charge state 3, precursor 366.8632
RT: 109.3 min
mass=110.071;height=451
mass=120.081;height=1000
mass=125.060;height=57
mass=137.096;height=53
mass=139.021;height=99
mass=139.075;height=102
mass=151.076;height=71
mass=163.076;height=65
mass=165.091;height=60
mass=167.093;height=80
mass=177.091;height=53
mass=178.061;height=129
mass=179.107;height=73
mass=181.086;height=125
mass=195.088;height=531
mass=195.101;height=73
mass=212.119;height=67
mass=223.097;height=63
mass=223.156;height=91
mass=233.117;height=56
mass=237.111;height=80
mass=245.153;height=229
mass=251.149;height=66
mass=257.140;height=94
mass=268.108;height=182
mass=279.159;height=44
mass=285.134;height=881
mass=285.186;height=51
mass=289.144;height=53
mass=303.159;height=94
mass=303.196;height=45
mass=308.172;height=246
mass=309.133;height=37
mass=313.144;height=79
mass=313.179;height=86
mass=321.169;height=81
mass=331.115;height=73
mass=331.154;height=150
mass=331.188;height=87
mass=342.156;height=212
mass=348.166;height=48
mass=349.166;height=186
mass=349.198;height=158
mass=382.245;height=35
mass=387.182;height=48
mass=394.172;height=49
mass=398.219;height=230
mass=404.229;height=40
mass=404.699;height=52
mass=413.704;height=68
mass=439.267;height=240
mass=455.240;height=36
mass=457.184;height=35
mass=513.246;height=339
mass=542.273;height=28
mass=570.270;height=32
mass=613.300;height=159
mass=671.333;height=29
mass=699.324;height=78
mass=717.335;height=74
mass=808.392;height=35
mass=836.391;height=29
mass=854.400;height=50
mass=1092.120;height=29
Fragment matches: 382.245 is y3; 439.267 is y4; 285.134 is b2; 398.219 is b3; 513.246 is b4; 717.335 is b6; 854.400 is b7; 699.324 is b6-H2O; 836.391 is b7-H2O; 257.140 is a2; 167.093 is int GH-CO; 195.088 is int GH; 223.156 is int HI-CO; 251.149 is int HI; 308.172 is int GHI; 342.156 is int FGH; 455.240 is int FGHI; 457.184 is int DFGH; 110.071 is H immonium; 120.081 is F immonium
Rank 1: FHIDFGHIL
Estimated confidence: confident, 99%
Elemental formula: C54H75N13O12; Calculated monoisotopic mass: 1097.5658 Da; Precursor error: +1.8 ppm; Stretches of unproven order: F1-H2

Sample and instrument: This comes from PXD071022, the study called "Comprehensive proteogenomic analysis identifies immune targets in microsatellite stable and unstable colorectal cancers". Biological source: Homo sapiens. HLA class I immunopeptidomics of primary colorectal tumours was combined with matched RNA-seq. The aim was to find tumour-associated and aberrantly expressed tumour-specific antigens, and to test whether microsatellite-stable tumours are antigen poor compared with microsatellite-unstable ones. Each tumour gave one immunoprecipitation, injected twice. Conditions of this sample: material: primary tumor tissue (colon); clinical group: colorectal adenocarcinoma; extract: HLA class I peptides (W6/32 immunoprecipitation). No protease was used to prepare these peptides. Mass spectrometer used: Orbitrap Ascend.